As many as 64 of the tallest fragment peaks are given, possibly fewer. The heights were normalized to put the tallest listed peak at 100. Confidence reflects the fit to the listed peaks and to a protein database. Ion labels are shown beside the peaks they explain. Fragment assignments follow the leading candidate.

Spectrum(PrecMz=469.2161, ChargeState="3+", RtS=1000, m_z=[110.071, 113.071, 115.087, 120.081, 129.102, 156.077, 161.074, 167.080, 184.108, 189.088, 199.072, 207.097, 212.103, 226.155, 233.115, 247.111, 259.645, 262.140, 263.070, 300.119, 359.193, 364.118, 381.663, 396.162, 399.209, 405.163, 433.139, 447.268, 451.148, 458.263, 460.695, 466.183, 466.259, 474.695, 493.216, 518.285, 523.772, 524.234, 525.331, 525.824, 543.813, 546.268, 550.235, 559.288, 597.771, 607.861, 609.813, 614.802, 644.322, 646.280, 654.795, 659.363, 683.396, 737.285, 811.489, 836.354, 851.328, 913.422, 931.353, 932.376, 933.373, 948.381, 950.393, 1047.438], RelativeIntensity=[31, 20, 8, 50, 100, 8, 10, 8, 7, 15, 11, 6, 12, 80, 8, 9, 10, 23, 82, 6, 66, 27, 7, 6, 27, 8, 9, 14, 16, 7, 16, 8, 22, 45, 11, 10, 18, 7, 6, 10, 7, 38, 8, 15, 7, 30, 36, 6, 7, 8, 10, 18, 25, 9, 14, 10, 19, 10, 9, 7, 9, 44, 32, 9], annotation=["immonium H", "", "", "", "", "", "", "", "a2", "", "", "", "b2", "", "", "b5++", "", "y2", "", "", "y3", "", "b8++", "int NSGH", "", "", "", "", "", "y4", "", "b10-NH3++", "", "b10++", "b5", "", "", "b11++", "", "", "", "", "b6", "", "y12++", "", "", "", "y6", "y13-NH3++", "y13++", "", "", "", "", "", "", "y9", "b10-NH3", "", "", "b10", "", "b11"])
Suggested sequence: PNSGHGPDGEVPKD (99%)
Calculated monoisotopic mass: 1404.6270 Da
Mass error: -0.4 ppm
Matched intensity: 29%
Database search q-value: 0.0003
Protein match: Interferon regulatory factor 3 (IRF3, Q14653)
Stretches of unproven order: S3-H5, P7-D8, G9-E10, K13-D14
Likely co-fragmented peptide: NRQFLFQKKHVGRSK (4+, m/z 469.02): 399.209: b3, 447.268: y4, 659.363: b5, 683.396: y6, 811.489: y7

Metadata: The study's record names Escherichia coli and Homo sapiens. The sample: strain: A549; material: cells. The peptides went into the measurement without being digested by a protease. Recorded with HCD fragmentation (instrument: Orbitrap Exploris 480).